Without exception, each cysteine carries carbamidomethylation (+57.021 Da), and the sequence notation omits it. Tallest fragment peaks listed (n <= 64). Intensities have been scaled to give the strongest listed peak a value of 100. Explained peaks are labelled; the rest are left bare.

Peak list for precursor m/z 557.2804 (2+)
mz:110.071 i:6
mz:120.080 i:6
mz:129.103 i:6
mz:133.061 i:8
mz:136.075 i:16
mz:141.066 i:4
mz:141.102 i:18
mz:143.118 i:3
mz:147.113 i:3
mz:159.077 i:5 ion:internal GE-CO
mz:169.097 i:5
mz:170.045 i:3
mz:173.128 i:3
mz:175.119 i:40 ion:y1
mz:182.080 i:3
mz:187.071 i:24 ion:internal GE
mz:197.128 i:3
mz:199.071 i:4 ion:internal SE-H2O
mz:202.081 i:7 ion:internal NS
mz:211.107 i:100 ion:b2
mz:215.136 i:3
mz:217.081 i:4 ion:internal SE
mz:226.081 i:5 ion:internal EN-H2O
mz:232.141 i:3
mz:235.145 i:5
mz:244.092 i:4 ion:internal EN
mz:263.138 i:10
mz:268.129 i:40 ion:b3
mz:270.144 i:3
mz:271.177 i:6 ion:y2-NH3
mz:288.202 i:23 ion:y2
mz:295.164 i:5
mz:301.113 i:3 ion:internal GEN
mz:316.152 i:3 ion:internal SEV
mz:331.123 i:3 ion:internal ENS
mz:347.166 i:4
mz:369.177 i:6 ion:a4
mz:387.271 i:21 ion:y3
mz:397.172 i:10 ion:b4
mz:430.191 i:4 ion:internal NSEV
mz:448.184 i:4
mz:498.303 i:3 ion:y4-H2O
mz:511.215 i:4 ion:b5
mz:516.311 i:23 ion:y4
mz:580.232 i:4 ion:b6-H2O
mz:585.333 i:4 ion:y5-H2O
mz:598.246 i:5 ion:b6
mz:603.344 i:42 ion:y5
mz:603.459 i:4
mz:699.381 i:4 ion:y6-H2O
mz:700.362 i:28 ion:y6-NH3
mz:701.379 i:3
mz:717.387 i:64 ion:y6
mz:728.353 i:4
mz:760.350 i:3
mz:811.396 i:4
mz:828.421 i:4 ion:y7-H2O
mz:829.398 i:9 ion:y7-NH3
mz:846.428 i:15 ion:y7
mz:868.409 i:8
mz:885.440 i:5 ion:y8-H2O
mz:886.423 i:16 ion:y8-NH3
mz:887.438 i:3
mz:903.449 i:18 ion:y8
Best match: IN[-17.0265]GENSEVIR
Chance of being right: 0.75
Runners-up: other (prob. 0.25)
Observed mass: 1112.546 Da

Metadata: Sample species: Homo sapiens. Kidney biopsies from children and adults with idiopathic nephrotic syndrome, classified as minimal change disease or focal segmental glomerulosclerosis across three age groups, were laser-microdissected into glomeruli and tubulointerstitium and analysed by label-free proteomics. The aim was to find proteomic patterns related to histological pattern and age. Conditions of this sample: material: laser-microdissected kidney biopsy tissue (FFPE); clinical group: idiopathic nephrotic syndrome. Digestion: trypsin. Fragment spectra were generated by HCD and measured on Orbitrap Exploris 480.